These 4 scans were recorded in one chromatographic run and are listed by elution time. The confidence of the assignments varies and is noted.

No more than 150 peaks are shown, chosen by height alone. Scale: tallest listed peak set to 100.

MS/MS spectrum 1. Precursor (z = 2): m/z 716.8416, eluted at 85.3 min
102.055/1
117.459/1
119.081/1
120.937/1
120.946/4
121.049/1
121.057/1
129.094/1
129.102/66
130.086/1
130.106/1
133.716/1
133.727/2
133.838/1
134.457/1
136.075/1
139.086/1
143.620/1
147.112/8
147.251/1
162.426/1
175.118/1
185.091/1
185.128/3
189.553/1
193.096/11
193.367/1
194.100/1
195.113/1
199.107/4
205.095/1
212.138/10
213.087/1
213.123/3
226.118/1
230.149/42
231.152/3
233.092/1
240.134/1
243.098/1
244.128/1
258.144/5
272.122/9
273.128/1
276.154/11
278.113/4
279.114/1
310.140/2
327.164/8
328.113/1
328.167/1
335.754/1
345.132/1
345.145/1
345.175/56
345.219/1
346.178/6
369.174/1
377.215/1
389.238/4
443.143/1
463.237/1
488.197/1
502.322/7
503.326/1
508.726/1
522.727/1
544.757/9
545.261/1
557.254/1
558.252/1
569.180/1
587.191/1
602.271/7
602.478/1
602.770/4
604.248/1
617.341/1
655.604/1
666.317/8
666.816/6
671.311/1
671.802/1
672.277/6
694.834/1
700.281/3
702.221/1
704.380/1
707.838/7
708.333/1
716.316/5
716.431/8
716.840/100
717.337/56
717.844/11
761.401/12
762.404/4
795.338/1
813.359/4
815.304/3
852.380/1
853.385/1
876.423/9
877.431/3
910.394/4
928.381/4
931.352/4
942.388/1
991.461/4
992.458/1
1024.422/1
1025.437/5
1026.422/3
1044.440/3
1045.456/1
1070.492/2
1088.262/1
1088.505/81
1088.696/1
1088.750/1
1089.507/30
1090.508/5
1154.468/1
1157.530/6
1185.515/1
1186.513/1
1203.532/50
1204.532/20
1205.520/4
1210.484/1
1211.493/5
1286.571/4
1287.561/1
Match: no reliable match

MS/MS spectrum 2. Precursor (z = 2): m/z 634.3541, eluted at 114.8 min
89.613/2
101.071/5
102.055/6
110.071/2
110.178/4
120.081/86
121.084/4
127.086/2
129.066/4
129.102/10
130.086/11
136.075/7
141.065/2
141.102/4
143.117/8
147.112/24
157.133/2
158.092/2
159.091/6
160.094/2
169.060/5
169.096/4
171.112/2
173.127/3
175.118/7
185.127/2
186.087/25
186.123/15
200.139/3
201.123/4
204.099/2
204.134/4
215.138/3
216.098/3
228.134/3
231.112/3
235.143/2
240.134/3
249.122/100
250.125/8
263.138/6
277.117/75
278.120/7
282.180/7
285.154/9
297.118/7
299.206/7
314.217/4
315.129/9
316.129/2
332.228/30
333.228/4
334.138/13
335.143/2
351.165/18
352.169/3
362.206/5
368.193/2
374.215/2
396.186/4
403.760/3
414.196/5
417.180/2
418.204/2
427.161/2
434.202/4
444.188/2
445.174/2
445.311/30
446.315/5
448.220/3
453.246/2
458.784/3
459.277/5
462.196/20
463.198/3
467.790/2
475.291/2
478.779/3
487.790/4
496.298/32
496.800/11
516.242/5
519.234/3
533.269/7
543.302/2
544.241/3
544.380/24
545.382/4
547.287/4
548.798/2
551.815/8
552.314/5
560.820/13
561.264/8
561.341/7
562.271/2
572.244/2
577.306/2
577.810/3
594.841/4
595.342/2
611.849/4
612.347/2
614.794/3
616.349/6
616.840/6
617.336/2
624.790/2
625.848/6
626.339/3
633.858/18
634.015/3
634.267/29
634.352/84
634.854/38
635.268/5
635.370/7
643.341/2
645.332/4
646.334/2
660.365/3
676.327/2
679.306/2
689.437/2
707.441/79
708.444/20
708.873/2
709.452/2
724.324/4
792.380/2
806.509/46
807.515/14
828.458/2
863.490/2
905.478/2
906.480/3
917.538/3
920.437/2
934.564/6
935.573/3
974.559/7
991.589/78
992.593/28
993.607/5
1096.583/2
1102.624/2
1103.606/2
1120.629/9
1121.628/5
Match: FEGQVYVLK(+57.02)K
Estimated confidence: leaning
Other candidates: nothing close
Interpreted peaks: {"101.071": "imm Q", "102.055": "imm E", "120.081": "imm F", "121.084": "imm F 13C", "129.102": "y1-H2O", "130.086": "y1-NH3", "136.075": "imm Y", "147.112": "y1", "158.092": "internal GQ-CO", "186.087": "internal GQ", "200.139": "internal QV-CO", "228.134": "internal QV", "235.143": "internal VY-CO", "249.122": "a2", "250.125": "a2 13C", "263.138": "internal VY", "277.117": "b2", "278.120": "b2 13C", "285.154": "internal GQV", "297.118": "internal EGQ-H2O", "299.206": "internal LK(+57.02)", "314.217": "y2-H2O", "315.129": "internal EGQ", "316.129": "internal EGQ 13C", "332.228": "y2", "333.228": "y2 13C", "334.138": "b3", "335.143": "b3 13C", "362.206": "internal VYV", "403.760": "y6++", "414.196": "internal EGQV", "434.202": "a4", "444.188": "b4-H2O", "445.174": "b4-NH3", "445.311": "y3", "446.315": "y3 13C", "448.220": "internal GQVY", "459.277": "y7-NH3++", "462.196": "b4", "463.198": "b4 13C", "467.790": "y7++", "475.291": "internal VYVL", "496.298": "y8++", "496.800": "y8++ 13C", "533.269": "a5", "544.241": "b5-NH3", "544.380": "y4", "545.382": "y4 13C", "551.815": "y9-H2O++", "552.314": "y9-H2O++ 13C", "560.820": "y9++", "561.264": "b5", "561.341": "internal YVLK(+57.02)", "562.271": "b5 13C", "634.352": "p++", "634.854": "p++ 13C", "707.441": "y5", "708.444": "y5 13C", "709.452": "y5 13C2", "724.324": "b6", "806.509": "y6", "807.515": "y6 13C", "917.538": "y7-NH3", "934.564": "y7", "935.573": "y7 13C", "974.559": "y8-NH3", "991.589": "y8", "992.593": "y8 13C", "1102.624": "y9-H2O", "1103.606": "y9-NH3", "1120.629": "y9", "1121.628": "y9 13C"}

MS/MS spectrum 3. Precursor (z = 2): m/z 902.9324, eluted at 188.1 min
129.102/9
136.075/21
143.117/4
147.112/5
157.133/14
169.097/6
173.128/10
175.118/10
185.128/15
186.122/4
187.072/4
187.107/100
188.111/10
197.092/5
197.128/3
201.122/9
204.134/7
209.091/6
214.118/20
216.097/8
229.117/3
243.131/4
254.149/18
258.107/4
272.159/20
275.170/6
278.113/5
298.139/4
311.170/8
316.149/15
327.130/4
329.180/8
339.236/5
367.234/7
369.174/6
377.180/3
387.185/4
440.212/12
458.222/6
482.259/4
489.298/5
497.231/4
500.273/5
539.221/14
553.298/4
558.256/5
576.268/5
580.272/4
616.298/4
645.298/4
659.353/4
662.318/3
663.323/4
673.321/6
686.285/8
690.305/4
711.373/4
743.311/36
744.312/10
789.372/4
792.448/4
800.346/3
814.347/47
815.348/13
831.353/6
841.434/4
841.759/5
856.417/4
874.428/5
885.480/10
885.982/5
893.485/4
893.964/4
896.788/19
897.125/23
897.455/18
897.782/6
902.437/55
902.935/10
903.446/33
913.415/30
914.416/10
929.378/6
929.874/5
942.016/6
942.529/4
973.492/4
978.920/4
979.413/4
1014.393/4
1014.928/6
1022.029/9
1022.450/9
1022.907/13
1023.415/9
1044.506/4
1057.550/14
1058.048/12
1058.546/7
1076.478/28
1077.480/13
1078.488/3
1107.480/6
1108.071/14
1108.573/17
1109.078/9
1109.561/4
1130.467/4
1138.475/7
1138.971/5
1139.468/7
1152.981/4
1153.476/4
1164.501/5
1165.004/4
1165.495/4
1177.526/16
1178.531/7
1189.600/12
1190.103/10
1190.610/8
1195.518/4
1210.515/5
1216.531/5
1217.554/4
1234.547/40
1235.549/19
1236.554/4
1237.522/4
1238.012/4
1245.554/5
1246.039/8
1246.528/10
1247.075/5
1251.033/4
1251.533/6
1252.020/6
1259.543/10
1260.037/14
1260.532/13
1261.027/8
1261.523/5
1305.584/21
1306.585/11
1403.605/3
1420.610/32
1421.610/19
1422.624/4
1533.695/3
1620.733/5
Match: ALSIDAGTYVAGFSNM(+31.99)R
Estimated confidence: fairly confident
Other candidates: nothing close
PTMs: dioxidation on M16; Formula: C77H121N21O27S; Mass error: +2.3 ppm; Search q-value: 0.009
Interpreted peaks: {"136.075": "imm Y", "157.133": "a2", "175.118": "y1", "185.128": "b2", "254.149": "b3-H2O", "272.159": "b3", "298.139": "internal SID-H2O", "316.149": "internal SID", "367.234": "b4-H2O", "387.185": "internal SIDA", "482.259": "b5-H2O", "500.273": "b5", "539.221": "y4", "553.298": "b6-H2O", "686.285": "y5", "743.311": "y6", "744.312": "y6 13C", "814.347": "y7", "815.348": "y7 13C", "874.428": "b9-H2O", "913.415": "y8", "914.416": "y8 13C", "973.492": "b10-H2O", "1076.478": "y9", "1077.480": "y9 13C", "1078.488": "y9 13C2", "1177.526": "y10", "1178.531": "y10 13C", "1216.531": "y11-H2O", "1234.547": "y11", "1235.549": "y11 13C", "1236.554": "y11 13C2", "1305.584": "y12", "1306.585": "y12 13C", "1420.610": "y13", "1421.610": "y13 13C", "1422.624": "y13 13C2", "1533.695": "y14", "1620.733": "y15"}

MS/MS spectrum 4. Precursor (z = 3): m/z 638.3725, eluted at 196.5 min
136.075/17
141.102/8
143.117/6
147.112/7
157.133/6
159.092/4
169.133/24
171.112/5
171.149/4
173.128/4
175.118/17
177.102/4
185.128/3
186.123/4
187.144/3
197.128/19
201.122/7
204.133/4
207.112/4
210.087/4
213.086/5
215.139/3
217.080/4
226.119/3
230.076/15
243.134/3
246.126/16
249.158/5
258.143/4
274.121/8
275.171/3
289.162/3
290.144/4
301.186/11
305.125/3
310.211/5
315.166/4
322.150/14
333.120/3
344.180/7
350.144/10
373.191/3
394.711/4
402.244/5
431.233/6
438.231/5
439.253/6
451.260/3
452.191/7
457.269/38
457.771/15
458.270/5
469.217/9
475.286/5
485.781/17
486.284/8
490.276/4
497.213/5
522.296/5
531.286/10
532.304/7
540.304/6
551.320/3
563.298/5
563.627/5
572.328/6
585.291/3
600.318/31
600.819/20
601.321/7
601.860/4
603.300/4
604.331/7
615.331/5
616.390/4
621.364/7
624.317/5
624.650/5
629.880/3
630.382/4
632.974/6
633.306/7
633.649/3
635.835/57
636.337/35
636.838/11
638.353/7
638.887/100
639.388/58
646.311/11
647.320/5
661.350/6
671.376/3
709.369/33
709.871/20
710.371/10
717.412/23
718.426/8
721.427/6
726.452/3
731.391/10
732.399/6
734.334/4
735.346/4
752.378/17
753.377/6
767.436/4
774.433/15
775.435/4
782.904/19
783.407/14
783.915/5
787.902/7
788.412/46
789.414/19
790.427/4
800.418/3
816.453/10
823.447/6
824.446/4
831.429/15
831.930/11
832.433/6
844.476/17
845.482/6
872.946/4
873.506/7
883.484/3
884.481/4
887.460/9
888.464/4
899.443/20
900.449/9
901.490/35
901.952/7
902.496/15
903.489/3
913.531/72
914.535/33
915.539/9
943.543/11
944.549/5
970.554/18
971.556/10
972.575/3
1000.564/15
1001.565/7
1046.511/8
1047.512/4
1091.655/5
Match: K(+57.02)ISSVTDLVPVLETVQK
Estimated confidence: leaning
Other candidates: nothing close
Interpreted peaks: {"141.102": "b2-H2O++", "147.112": "y1", "258.143": "y2-NH3", "275.171": "y2", "310.211": "internal LVP", "344.180": "internal LET", "394.711": "b7++", "439.253": "internal PVLE", "457.269": "y8++", "457.771": "y8++ 13C", "458.270": "y8++ 13C2", "475.286": "y4", "540.304": "b10-H2O++", "604.331": "y5", "671.376": "y12++", "717.412": "y6", "788.412": "b7", "789.414": "b7 13C", "873.506": "a8", "883.484": "b8-H2O", "884.481": "b8-H2O 13C", "901.490": "b8", "902.496": "b8 13C", "913.531": "y8", "914.535": "y8 13C", "915.539": "y8 13C2", "972.575": "a9", "1000.564": "b9", "1001.565": "b9 13C"}

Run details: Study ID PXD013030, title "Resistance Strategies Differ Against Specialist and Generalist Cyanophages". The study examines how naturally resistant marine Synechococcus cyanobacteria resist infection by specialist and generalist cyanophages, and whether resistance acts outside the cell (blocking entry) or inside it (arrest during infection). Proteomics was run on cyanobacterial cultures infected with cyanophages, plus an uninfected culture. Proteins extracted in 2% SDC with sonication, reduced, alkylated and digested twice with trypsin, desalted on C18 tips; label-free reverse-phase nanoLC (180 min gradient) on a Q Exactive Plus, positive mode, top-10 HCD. Experimental condition: organism: Synechococcus; treatment: cyanophage infection. Cleavage enzyme: trypsin. Fragmentation used: HCD.